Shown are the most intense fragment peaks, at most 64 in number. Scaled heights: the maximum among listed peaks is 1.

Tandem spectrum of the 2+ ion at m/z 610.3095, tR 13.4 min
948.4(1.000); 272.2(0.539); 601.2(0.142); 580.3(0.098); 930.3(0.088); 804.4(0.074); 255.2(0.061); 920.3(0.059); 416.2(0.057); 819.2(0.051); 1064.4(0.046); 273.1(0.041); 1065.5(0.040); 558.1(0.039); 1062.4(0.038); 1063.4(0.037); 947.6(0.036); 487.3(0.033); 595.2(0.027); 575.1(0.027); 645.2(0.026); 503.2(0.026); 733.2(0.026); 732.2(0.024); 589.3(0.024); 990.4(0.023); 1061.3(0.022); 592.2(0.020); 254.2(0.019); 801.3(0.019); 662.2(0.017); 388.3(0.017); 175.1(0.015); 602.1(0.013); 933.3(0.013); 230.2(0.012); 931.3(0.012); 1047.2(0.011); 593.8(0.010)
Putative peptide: [TMT6plex]-GEAASSSEPR 99%
Mods: a TMT 6/10/11-plex tag on the N-terminus | Calculated mass: 1218.6043 Da | Precursor error: +0.1 ppm | Intensity explained: 77% | Bonds covered: 7 of 9 | Protein: E3 ubiquitin-protein ligase Praja-1 (Pja1, O55176) | Protein positions: 264-273 | Measured neutral mass: 1218.604 Da | Order not fixed by the main ion series: G1-E2, A4-S5
Fragment assignments: b8 = 948.4; y2 = 272.2; p-H2O(2+) = 601.2; b8-H2O = 930.3; y8 = 804.4; y2-NH3 = 255.2; a8 = 920.3; b2 = 416.2; b7 = 819.2; b3 = 487.3; y5 = 575.1; y7 = 733.2; b6 = 732.2; b7-H2O = 801.3; y1 = 175.1; b8-H2O 13C = 931.3

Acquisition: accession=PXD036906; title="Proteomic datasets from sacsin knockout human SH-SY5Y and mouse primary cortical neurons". The sample was obtained from Mus musculus. enzyme=trypsin. Ion dissociation was performed by CID. Fragment m/z values are accurate only to about 0.5.